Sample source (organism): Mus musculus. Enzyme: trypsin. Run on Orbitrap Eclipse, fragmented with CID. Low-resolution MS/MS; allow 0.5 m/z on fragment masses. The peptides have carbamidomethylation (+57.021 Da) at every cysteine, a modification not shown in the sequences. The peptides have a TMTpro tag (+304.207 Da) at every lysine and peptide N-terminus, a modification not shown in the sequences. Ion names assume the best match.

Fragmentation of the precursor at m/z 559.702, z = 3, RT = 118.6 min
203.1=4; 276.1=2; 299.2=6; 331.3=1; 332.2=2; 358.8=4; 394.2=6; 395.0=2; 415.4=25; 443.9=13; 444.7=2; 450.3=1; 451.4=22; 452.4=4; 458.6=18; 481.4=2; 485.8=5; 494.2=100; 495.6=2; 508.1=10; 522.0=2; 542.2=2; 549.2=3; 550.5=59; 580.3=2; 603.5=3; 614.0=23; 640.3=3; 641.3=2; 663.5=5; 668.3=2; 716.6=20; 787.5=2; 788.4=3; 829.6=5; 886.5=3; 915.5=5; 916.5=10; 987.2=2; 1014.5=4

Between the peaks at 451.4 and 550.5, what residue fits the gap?
The two peaks differ by 99.1; this matches valine (V), residue mass 99.1.

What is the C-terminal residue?
Lysine (K).

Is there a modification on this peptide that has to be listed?
No.

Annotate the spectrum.
451.4 (y1), 550.5 (y2), 663.5 (y3), 481.4 (y6^2), 603.5 (b3), 716.6 (b4), 358.8 (b4^2), 829.6 (b5), 415.4 (b5^2), 886.5 (b6), 443.9 (b6^2), 1014.5 (b7), 508.1 (b7^2), 614.0 (b9^2), 452.4 (y1 isotope)

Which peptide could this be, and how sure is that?
  LNAILGQIVK - very strong, 99%